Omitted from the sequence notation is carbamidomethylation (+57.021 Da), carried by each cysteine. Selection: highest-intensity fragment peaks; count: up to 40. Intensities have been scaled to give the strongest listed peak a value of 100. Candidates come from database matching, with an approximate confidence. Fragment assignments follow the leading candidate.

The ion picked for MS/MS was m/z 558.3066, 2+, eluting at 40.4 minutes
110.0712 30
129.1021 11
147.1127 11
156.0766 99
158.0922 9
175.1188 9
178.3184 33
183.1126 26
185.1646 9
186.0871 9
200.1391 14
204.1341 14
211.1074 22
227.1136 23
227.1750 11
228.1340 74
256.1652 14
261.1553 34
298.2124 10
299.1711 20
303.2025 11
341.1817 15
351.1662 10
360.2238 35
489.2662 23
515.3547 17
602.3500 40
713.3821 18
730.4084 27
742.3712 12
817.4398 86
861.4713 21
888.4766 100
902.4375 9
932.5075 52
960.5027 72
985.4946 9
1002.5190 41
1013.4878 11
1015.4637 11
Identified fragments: 129.1021 -> y1-H2O; 147.1127 -> y1; 158.0922 -> NA-CO internal; 186.0871 -> NA internal; 200.1391 -> a2; 204.1341 -> y2; 211.1074 -> b2-NH3; 228.1340 -> b2; 261.1553 -> y3; 299.1711 -> b3; 360.2238 -> y4; 489.2662 -> y5; 602.3500 -> y6; 713.3821 -> y7-NH3; 730.4084 -> y7; 817.4398 -> y8; 888.4766 -> y9; 985.4946 -> y10-NH3; 1002.5190 -> y10
Interpretation: LNASQLEVGGK (99%)
Molecular formula: C47H82N14O17 | Precursor error: +0.4 ppm | Measured neutral mass: 1114.599 Da | Order not fixed by the main ion series: none

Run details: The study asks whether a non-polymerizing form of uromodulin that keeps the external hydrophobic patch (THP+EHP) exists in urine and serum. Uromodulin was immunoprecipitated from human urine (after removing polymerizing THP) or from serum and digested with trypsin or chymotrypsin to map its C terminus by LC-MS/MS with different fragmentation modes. Recorded for this sample: organism: Homo sapiens; method: Orbitrap Fusion Lumos, trypsin digest, EThcD. enzyme=trypsin. Fragmented using HCD.